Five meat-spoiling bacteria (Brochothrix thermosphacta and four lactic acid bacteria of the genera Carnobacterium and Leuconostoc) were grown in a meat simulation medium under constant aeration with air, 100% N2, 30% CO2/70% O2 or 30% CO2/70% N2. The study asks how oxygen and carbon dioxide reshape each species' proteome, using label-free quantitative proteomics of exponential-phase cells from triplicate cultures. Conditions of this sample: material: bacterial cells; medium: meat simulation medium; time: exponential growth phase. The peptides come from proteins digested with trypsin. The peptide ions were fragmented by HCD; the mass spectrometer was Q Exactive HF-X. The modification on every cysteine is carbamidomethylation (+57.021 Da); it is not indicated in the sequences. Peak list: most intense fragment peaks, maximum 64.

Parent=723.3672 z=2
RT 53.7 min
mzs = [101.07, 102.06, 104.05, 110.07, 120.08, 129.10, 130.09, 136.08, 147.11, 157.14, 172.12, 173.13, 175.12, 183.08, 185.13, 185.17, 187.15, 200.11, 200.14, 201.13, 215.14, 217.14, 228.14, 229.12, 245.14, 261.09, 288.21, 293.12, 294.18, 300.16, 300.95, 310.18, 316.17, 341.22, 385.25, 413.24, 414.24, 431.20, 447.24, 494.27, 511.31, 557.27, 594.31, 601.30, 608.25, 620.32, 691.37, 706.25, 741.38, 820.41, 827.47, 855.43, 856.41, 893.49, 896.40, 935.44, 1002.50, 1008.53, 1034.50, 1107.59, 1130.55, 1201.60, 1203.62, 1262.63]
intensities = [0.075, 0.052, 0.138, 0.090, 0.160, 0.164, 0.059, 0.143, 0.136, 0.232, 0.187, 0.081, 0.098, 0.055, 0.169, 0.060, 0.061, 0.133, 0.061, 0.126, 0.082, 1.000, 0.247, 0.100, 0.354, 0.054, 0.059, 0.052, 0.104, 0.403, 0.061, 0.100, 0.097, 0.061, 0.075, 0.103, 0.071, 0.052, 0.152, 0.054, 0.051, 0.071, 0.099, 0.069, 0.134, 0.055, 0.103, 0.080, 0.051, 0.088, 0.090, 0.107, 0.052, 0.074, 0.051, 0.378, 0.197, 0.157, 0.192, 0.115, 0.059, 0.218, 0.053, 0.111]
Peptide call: MIAQFNFFHYK
Conf.: firm, 99%
Formula: C71H96N16O15S | Calculated mass: 1444.6962 Da | Precursor mass error: +16.4 ppm | Share of listed intensity explained: 50% | Bonds covered: 9 of 10 | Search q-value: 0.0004 | Measured neutral mass: 1444.720 Da
Fragment matches:
| m/z | ion |
|---|---|
| 147.11 | y1+ +K |
| 310.18 | y2+ +Y |
| 447.24 | y3+ +H |
| 594.31 | y4+ +F |
| 741.38 | y5+ +F |
| 855.43 | y6+ +N |
| 1002.50 | y7+ +F |
| 1130.55 | y8+ +Q |
| 1201.60 | y9+ +A |
| 601.30 | y9++ |
| 245.14 | b2+ +MI |
| 316.17 | b3+ +A |
| 129.10 | y1-H2O+ |
| 130.09 | y1-NH3+ |
| 557.27 | y8-NH3++ |
| 217.14 | a2+ |
| 157.14 | internal IA-CO |
| 185.13 | internal IA |
| 200.11 | internal AQ |
| 101.07 | Q immonium |
| 104.05 | M immonium |
| 110.07 | H immonium |
| 120.08 | F immonium |
| 136.08 | Y immonium |